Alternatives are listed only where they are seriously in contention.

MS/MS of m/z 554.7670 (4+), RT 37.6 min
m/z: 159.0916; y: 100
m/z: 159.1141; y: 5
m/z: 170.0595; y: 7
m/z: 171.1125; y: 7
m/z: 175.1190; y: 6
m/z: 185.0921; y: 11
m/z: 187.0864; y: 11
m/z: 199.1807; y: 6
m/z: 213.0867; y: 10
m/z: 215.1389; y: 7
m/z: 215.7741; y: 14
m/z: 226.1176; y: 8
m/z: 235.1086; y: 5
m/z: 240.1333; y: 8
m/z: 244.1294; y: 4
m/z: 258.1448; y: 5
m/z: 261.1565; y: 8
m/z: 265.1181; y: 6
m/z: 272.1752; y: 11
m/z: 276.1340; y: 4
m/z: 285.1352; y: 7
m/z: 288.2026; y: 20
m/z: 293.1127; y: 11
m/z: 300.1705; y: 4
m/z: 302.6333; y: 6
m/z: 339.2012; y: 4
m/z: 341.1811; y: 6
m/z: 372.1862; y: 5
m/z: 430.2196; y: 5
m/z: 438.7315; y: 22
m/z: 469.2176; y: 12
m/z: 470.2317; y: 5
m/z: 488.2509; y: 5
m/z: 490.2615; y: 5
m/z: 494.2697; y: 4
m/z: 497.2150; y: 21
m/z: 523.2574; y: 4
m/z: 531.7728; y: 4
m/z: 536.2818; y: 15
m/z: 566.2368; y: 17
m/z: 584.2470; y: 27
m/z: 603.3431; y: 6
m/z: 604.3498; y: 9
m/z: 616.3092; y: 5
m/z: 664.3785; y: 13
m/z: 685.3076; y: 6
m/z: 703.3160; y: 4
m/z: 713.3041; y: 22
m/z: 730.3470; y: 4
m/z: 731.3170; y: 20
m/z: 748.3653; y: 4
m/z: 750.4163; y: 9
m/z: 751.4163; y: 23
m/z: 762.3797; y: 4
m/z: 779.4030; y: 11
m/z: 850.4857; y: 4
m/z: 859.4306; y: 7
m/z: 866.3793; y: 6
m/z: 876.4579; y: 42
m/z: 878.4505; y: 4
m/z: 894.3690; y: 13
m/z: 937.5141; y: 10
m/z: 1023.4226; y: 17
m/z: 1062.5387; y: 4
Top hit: ETFHSFYELWPDKFQNK (0.90)
Molecular formula: C106H142N24O29
Monoisotopic mass: 2215.0375 Da
Intensity explained: 58%
Bonds covered: 6 of 16
Protein: Alpha-1,4 glucan phosphorylase (EmuJ_000501600, A0A068Y3L6)
Measured neutral mass: 2215.039 Da
Residues whose order the peaks leave open: E1-L9, F14-Q15, N16-K17
Peak identities:
m/z: 159.0916; y: 100; ion: imm. W
m/z: 159.1141; y: 5; ion: unassigned
m/z: 170.0595; y: 7; ion: unassigned
m/z: 171.1125; y: 7; ion: unassigned
m/z: 175.1190; y: 6; ion: unassigned
m/z: 185.0921; y: 11; ion: unassigned
m/z: 187.0864; y: 11; ion: unassigned
m/z: 199.1807; y: 6; ion: unassigned
m/z: 213.0867; y: 10; ion: b(2)-H2O
m/z: 215.1389; y: 7; ion: unassigned
m/z: 215.7741; y: 14; ion: unassigned
m/z: 226.1176; y: 8; ion: unassigned
m/z: 235.1086; y: 5; ion: internal-SF
m/z: 240.1333; y: 8; ion: unassigned
m/z: 244.1294; y: 4; ion: y(2)-NH3
m/z: 258.1448; y: 5; ion: unassigned
m/z: 261.1565; y: 8; ion: y(2)
m/z: 265.1181; y: 6; ion: internal-YE-CO
m/z: 272.1752; y: 11; ion: internal-LW-CO
m/z: 276.1340; y: 4; ion: internal-FQ
m/z: 285.1352; y: 7; ion: internal-FH
m/z: 288.2026; y: 20; ion: unassigned
m/z: 293.1127; y: 11; ion: internal-YE
m/z: 300.1705; y: 4; ion: internal-LW
m/z: 302.6333; y: 6; ion: unassigned
m/z: 339.2012; y: 4; ion: unassigned
m/z: 341.1811; y: 6; ion: internal-PDK
m/z: 372.1862; y: 5; ion: y(3)-NH3
m/z: 430.2196; y: 5; ion: y(7)-NH3++
m/z: 438.7315; y: 22; ion: y(7)++
m/z: 469.2176; y: 12; ion: unassigned
m/z: 470.2317; y: 5; ion: unassigned
m/z: 488.2509; y: 5; ion: internal-PDKF
m/z: 490.2615; y: 5; ion: unassigned
m/z: 494.2697; y: 4; ion: unassigned
m/z: 497.2150; y: 21; ion: b(4)-H2O
m/z: 523.2574; y: 4; ion: y(8)-NH3++
m/z: 531.7728; y: 4; ion: y(8)++
m/z: 536.2818; y: 15; ion: y(4)
m/z: 566.2368; y: 17; ion: unassigned
m/z: 584.2470; y: 27; ion: b(5)-H2O
m/z: 603.3431; y: 6; ion: unassigned
m/z: 604.3498; y: 9; ion: unassigned
m/z: 616.3092; y: 5; ion: internal-PDKFQ
m/z: 664.3785; y: 13; ion: y(5)
m/z: 685.3076; y: 6; ion: unassigned
m/z: 703.3160; y: 4; ion: unassigned
m/z: 713.3041; y: 22; ion: unassigned
m/z: 730.3470; y: 4; ion: unassigned
m/z: 731.3170; y: 20; ion: b(6)-H2O
m/z: 748.3653; y: 4; ion: unassigned
m/z: 750.4163; y: 9; ion: unassigned
m/z: 751.4163; y: 23; ion: unassigned
m/z: 762.3797; y: 4; ion: y(6)-NH3
m/z: 779.4030; y: 11; ion: y(6)
m/z: 850.4857; y: 4; ion: unassigned
m/z: 859.4306; y: 7; ion: y(7)-NH3
m/z: 866.3793; y: 6; ion: unassigned
m/z: 876.4579; y: 42; ion: y(7)
m/z: 878.4505; y: 4; ion: unassigned
m/z: 894.3690; y: 13; ion: unassigned
m/z: 937.5141; y: 10; ion: unassigned
m/z: 1023.4226; y: 17; ion: b(8)-H2O
m/z: 1062.5387; y: 4; ion: y(8)

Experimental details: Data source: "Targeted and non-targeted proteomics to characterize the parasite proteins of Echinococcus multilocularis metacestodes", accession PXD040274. Taxon: Echinococcus multilocularis. For digestion, trypsin was used. Spectra were acquired by HCD fragmentation.